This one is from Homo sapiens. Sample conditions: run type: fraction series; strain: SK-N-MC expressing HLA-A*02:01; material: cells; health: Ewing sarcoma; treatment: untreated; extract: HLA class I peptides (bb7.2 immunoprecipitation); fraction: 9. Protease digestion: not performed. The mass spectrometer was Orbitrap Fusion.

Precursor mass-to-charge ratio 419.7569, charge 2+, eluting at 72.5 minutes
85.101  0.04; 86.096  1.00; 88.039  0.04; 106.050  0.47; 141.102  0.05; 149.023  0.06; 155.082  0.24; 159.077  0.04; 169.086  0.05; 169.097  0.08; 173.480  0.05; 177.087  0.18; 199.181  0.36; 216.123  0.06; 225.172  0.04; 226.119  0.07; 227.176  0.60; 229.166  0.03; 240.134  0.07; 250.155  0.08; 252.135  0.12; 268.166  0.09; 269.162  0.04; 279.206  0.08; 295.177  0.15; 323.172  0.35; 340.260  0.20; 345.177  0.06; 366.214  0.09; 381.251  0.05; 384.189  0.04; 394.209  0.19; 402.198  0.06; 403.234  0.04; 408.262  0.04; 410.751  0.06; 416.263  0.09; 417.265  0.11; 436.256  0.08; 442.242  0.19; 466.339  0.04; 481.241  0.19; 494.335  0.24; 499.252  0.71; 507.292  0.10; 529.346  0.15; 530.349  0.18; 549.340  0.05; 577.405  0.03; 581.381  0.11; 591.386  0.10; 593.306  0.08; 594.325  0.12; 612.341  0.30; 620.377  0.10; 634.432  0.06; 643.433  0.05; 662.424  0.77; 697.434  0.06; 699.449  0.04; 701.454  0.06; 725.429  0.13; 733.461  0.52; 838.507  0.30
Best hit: LLLPGPAAS - 99%
Chemical formula: C39H67N9O11
Calculated mass: 837.4960 Da
Precursor mass error: +3.9 ppm
Species: Homo sapiens
Order not shown by the fragments: none
Peak identities: 86.096 (Imm-L/I); 662.424 (b(7)); 499.252 (y(6)); 227.176 (b(2)); 733.461 (b(8)); 106.050 (y(1)); 199.181 (a(2)); 323.172 (internal-PGPA); 838.507 (parent); 612.341 (y(7)); 494.335 (b(5)); 155.082 (internal-PG); 340.260 (b(3)); 394.209 (internal-PGPAA); 481.241 (y(6)-H2O); 177.087 (y(2)); 252.135 (internal-PGP); 594.325 (y(7)-H2O); 591.386 (b(6)); 268.166 (internal-LPG); 169.097 (internal-PA); 226.119 (internal-GPA); 240.134 (internal-PAA); 345.177 (y(4)); 402.198 (y(5)); 410.751 (parent-H2O(2+)); 634.432 (a(7)); 381.251 (internal-LLPG); 141.102 (internal-PA-CO); 88.039 (y(1)-H2O); 159.077 (y(2)-H2O); 466.339 (a(5)); 384.189 (y(5)-H2O)